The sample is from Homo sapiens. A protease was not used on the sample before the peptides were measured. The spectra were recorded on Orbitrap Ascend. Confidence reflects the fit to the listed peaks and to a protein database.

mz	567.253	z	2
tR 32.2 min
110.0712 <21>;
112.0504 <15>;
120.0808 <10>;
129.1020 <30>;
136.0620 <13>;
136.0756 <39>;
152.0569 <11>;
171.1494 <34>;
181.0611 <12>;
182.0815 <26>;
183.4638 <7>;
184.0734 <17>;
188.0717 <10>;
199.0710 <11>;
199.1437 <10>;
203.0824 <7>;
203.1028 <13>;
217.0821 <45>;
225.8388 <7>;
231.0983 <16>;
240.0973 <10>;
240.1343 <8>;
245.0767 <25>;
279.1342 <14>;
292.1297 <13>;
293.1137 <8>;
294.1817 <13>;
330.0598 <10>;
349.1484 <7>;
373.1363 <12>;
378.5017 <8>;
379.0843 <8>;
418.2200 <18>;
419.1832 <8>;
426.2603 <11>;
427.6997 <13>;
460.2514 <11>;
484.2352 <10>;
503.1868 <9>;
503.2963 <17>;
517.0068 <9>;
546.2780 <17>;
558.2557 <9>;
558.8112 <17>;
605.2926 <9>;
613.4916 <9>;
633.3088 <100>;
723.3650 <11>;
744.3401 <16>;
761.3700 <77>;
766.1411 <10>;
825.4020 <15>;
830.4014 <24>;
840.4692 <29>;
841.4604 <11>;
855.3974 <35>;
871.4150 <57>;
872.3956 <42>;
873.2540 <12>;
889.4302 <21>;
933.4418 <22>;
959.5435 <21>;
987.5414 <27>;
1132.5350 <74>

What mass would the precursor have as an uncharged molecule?
Computed: 1132.491 Da. Method: (m/z − 1.00728) × 2.

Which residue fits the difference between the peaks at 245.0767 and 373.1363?
A residue mass of 128.0586, that of glutamine (Q), matches the observed gap of 128.0596.

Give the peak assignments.
mz,ion
217.0821,a2+
245.0767,b2+
373.1363,b3+
418.2200,y3+
546.2780,y4+
633.3088,y5+
744.3401,y6-NH3+
761.3700,y6+
871.4150,y7-H2O+
872.3956,b7+
889.4302,y7+

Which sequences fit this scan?
DEQQSQRGW
Confidence: almost certain, 99%

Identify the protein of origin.
Unconventional myosin-XVB (MYO15B, Q96JP2), residues 1626 to 1634.

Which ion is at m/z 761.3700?
m/z 761.3700, ion y6+, the last 6 residues (QSQRGW), charge 1+.